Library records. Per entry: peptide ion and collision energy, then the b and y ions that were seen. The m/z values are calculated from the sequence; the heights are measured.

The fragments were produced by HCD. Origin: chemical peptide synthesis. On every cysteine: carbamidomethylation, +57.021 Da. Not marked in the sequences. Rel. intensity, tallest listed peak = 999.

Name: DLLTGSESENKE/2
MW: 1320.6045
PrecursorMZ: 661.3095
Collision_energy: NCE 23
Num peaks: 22
148.060 60 y1
229.118 649 b2
276.155 70 y2
342.202 370 b3
390.198 90 y3
443.250 250 b4
490.712 70 y9²⁺
500.271 30 b5
519.241 30 y4
547.254 410 y10²⁺
587.304 30 b6
587.783 30 b11²⁺
606.273 150 y5
716.346 20 b7
735.316 90 y6
803.378 20 b8
822.348 140 y7
879.369 629 y8
932.421 10 b9
980.417 999 y9
1046.464 30 b10
1093.501 270 y10

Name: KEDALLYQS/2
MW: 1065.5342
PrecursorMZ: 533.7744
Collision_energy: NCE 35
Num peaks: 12
106.050 280 y1
234.108 250 y2
258.145 70 b2
335.692 10 b6²⁺
373.172 80 b3
397.172 50 y3
417.224 20 b7²⁺
444.209 70 b4
557.293 440 b5
670.377 999 b6
833.440 260 b7
961.499 20 b8

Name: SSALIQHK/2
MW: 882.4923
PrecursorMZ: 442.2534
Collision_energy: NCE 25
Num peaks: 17
147.113 160 y1
175.071 410 b2
246.108 370 b3
263.161 20 y4²⁺
284.172 270 y2
319.703 150 y5²⁺
355.221 789 y6²⁺
359.193 280 b4
398.737 509 y7²⁺
412.230 280 y3
472.277 60 b5
525.314 999 y4
600.335 20 b6
638.398 809 y5
709.436 969 y6
737.394 70 b7
796.468 90 y7

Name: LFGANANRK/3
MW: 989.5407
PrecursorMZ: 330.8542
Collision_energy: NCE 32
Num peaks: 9
301.672 300 y5²⁺
303.214 110 y2
337.191 130 y6²⁺
365.701 210 y7²⁺
417.257 300 y3
488.294 689 y4
602.337 999 y5
673.374 340 y6
730.395 839 y7

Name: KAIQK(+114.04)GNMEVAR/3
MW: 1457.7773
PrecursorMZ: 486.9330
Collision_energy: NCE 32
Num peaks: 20
175.119 240 y1
200.139 100 b2
246.156 220 y2
303.157 60 y5²⁺
313.223 190 b3
342.214 20 b5²⁺
345.224 649 y3
427.746 50 b7²⁺
441.282 120 b4
474.267 999 y4
493.266 40 b8²⁺
509.759 110 y8²⁺
605.308 789 y5
683.420 90 b5
719.350 260 y6
740.441 60 b6
776.372 450 y7
854.484 80 b7
1018.510 80 y8
1146.568 30 y9

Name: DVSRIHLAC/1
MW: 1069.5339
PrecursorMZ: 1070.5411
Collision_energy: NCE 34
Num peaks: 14
179.048 70 y1
215.103 130 b2
302.135 50 b3
363.170 30 y3
458.236 649 b4
500.229 519 y4
571.320 180 b5
613.313 100 y5
708.379 210 b6
769.414 50 y6
821.463 240 b7
856.446 110 y7
892.500 729 b8
955.514 999 y8

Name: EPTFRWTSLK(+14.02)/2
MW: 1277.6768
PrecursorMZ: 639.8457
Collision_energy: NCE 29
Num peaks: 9
161.128 110 y1
361.245 30 y3
462.292 30 y4
526.798 20 y8²⁺
575.324 999 y9²⁺
648.372 50 y5
1005.479 30 b8
1052.589 10 y8
1118.563 100 b9

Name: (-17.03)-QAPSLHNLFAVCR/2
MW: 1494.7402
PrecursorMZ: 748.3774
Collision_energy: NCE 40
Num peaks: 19
175.119 799 y1
280.129 130 b3
335.150 180 y2
367.161 260 b4
434.218 90 y3
505.255 260 y4
508.758 190 y8²⁺
565.300 80 y9²⁺
617.304 180 b6
652.324 470 y5
657.343 100 y11²⁺
731.347 160 b7
765.408 440 y6
844.431 110 b8
879.451 999 y7
991.500 80 b9
1016.509 649 y8
1129.594 70 y9
1216.625 80 y10

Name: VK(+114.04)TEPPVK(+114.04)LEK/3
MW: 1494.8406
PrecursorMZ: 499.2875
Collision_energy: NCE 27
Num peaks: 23
147.113 140 y1
276.155 120 y2
286.656 60 b4²⁺
316.192 30 y4²⁺
335.182 350 b5²⁺
342.214 140 b2
383.708 150 b6²⁺
389.239 230 y3
414.253 190 y6²⁺
433.243 10 b7²⁺
443.261 60 b3
462.779 999 y7²⁺
572.304 699 b4
610.854 10 b9²⁺
631.377 609 y4
669.357 340 b5
675.375 20 b10²⁺
698.893 30 y10²⁺
730.446 270 y5
766.409 10 b6
827.499 410 y6
865.478 50 b7
924.551 90 y7

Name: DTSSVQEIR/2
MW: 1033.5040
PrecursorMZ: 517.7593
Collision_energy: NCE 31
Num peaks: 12
175.119 220 y1
217.082 390 b2
288.203 230 y2
304.114 20 b3
322.690 60 y5²⁺
391.146 40 b4
409.722 60 y7²⁺
417.246 340 y3
545.304 819 y4
644.373 460 y5
731.405 539 y6
818.437 999 y7

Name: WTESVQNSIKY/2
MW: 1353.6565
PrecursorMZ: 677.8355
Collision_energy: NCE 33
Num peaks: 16
182.081 300 y1
288.134 380 b2
310.176 969 y2
417.177 50 b3
423.260 80 y3
504.209 40 b4
510.292 190 y4
603.277 50 b5
624.335 390 y5
731.336 40 b6
752.394 440 y6
845.379 50 b7
851.462 250 y7
938.494 699 y8
1067.537 999 y9
1168.584 769 y10

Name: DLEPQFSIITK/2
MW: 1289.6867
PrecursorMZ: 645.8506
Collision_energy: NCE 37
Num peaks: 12
147.113 214 y1
229.118 999 b2
248.160 500 y2
358.161 71 b3
361.245 321 y3
467.274 392 y8²⁺
474.329 143 y4
561.361 321 y5
708.429 571 y6
836.488 214 y7
933.540 785 y8
1062.583 71 y9